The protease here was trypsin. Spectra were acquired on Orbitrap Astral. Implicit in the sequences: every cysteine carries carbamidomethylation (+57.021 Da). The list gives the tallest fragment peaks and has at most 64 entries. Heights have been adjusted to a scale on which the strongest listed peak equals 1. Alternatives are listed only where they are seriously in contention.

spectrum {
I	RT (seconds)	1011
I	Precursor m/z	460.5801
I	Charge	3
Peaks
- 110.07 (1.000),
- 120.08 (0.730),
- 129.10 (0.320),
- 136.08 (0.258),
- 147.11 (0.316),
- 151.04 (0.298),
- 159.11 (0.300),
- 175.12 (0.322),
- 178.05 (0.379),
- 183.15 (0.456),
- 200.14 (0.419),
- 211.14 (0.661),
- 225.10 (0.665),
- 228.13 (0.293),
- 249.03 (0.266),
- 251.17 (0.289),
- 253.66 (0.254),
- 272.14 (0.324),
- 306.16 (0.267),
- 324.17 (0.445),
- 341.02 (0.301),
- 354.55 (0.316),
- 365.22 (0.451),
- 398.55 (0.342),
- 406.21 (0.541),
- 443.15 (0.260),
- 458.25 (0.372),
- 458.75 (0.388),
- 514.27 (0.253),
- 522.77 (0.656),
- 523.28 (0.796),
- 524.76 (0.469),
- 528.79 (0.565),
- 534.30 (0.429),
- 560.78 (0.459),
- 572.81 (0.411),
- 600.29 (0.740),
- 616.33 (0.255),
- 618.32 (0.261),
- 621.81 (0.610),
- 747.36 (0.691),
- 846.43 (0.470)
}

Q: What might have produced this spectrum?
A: VSHPIVFGHCVK
ID confidence: near certain
Competing matches: none

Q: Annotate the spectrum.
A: 110.07: immonium H | 120.08: immonium F | 129.10: y1-H2O | 147.11: y1 | 159.11: a2 | 272.14: y4++ | 306.16: b3-H2O | 324.17: b3 | 398.55: y10+++ | 406.21: y3 | 528.79: y9++ | 534.30: b5 | 600.29: y5 | 747.36: y6 | 846.43: y7